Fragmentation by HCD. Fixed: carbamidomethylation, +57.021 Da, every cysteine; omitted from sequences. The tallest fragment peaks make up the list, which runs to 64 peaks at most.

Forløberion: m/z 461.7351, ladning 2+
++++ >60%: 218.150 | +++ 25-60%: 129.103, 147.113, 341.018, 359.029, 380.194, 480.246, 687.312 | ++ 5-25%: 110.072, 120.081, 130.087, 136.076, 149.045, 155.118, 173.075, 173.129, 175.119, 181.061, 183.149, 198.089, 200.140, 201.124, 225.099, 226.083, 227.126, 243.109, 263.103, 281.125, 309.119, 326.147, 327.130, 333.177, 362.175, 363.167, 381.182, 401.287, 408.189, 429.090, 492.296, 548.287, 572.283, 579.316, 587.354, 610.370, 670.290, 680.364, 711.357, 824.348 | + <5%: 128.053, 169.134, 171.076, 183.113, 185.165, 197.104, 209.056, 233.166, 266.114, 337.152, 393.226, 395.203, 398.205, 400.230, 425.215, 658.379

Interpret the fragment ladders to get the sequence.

Precursor neutral mass is 921.456 Da (m/z 461.7351, charge state 2+).

With water plus a proton (19.018) as the starting point, the y ladder from the C-terminus reads:
y1 147.113: +128.095 = K
y2 218.150: +71.037 = A
y3 333.177: +115.027 = D
y4 480.246: +147.069 = F
y5 579.316: +99.070 = V
y6 680.364: +101.048 = T
Last y ion to MH+: 242.10 = tentatively N + Q, order unknown

From these steps alone: [gap 242.10]TVFDAK.

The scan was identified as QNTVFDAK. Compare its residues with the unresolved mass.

QN accounts for the 242.10 gap (calc. 242.102).
Calculated mass 921.456 Da; observed 921.456 Da.

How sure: 0.99
Peaks accounted for: 120.081 (Imm-F) | 129.103 (y1-H2O) | 130.087 (y1-NH3) | 147.113 (y1) | 200.140 (y2-H2O) | 201.124 (y2-NH3) | 218.150 (y2) | 225.099 (b2-H2O) | 226.083 (b2-NH3) | 243.109 (b2) | 263.103 (int(FD)) | 326.147 (b3-H2O) | 327.130 (b3-NH3) | 333.177 (y3) | 362.175 (int(VFD)) | 425.215 (b4-H2O) | 480.246 (y4) | 572.283 (b5-H2O) | 579.316 (y5) | 680.364 (y6) | 687.312 (b6-H2O)